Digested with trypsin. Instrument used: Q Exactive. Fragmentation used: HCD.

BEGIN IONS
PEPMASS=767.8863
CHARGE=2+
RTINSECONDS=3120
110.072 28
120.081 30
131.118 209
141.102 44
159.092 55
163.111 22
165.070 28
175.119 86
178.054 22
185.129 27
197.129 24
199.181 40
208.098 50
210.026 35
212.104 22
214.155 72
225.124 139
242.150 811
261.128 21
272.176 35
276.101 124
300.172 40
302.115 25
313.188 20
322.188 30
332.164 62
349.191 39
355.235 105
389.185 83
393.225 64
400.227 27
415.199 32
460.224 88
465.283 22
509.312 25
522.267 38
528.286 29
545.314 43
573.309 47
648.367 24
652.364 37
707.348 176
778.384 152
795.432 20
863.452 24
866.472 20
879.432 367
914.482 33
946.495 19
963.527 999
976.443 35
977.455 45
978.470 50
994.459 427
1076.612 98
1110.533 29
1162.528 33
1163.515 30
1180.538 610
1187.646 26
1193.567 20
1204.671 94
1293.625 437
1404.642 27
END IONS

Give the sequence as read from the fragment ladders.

Charge 2+ and m/z 767.8863 put the neutral mass of the precursor at 1533.758 Da.

y series, reading in from the C-terminus, initial value water plus a proton (19.018):
y1 175.119: +156.101 = R
y2 322.188: +147.069 = F
y3 393.225: +71.037 = A
y4 522.267: +129.042 = E
y6 707.348: +185.081 = maybe A + N, or G + Q; order not shown
y7 778.384: +71.036 = A
y8 879.432: +101.048 = T
y9 994.459: +115.027 = D
y10 1180.538: +186.079 = W
y11 1293.625: +113.087 = L/I
What is left from the last y ion to MH+: 241.14 = maybe L/I + Q; order not shown

b series, read from the N-terminus, beginning at a proton (1.007):
b2 242.150: +241.143 = maybe L/I + Q; order not shown
b3 355.235: +113.085 = L/I

Combined: {241.143}LWDTA{185.081}EAFR. These steps give only the mass of each gap. Mass does not tell L from I, so L stands for either.

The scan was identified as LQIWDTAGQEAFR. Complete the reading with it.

The gap of 241.143 is LQ, calculated 241.143.
The gap of 185.081 is GQ, calculated 185.080.
Peptide mass: 1533.758 Da (calculated).

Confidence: very high
Assignments:
b2 242.15
y10 1180.54
y11 1293.63
y9 994.46
y8 879.43
y6 707.35
y7 778.38
b2-NH3 225.12
b3 355.24
y1 175.12
a2 214.16
y3 393.23
Imm-W 159.09
IW internal 300.17
y4 522.27
y9-H2O 976.44
IW-CO internal 272.18
y10-H2O 1162.53
IWD internal 415.20
y10-NH3 1163.52
Imm-F 120.08
y2 322.19
WD internal 302.12
Probable second peptide in the scan: ALM[+15.9949]QLPAFATSITR (2+, m/z 768.42): b2 185.13, b3 332.16, b4 460.22, b5 573.31, y6 648.37, y7 795.43, y8 866.47, y9 963.53, y10 1076.61, y11 1204.67